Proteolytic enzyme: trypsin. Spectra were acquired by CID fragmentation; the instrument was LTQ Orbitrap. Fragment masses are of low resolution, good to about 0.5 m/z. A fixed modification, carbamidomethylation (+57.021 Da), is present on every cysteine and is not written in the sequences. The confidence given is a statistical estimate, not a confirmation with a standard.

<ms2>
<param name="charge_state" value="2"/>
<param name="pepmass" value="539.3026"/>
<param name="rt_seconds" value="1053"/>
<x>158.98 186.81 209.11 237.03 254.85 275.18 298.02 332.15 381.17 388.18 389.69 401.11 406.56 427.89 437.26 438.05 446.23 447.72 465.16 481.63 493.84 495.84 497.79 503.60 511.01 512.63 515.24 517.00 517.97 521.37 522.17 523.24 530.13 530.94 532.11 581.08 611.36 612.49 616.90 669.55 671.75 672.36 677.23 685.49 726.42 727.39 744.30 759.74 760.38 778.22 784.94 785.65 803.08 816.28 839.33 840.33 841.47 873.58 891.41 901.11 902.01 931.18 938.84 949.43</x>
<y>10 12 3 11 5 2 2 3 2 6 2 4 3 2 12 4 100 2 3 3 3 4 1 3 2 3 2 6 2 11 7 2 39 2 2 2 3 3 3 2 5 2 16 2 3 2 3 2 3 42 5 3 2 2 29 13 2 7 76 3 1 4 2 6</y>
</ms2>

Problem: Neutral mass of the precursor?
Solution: The value is 1076.591 Da, the product of (m/z − 1.00728) and 2.

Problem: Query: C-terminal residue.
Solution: It is lysine (K).

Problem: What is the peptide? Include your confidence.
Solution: SVLTCELKK [99%]

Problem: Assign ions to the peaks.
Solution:
ion	m/z
y7²⁺	446.23
y7	891.41
y6	778.22
precursor-H2O²⁺	530.13
y5	677.23
y7-H2O²⁺	437.26
b2	186.81
a2	158.98
y3	388.18
b4	401.11
y6-H2O	760.38
y2	275.18

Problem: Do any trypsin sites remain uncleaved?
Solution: 1 missed, following K8.

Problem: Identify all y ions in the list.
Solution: y2, y3, y5, y6 and y7.

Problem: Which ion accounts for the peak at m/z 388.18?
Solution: The ion y3 gives the peak at m/z 388.18; it corresponds to the last 3 residues (LKK), charge 1+.

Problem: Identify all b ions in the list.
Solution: b2 and b4.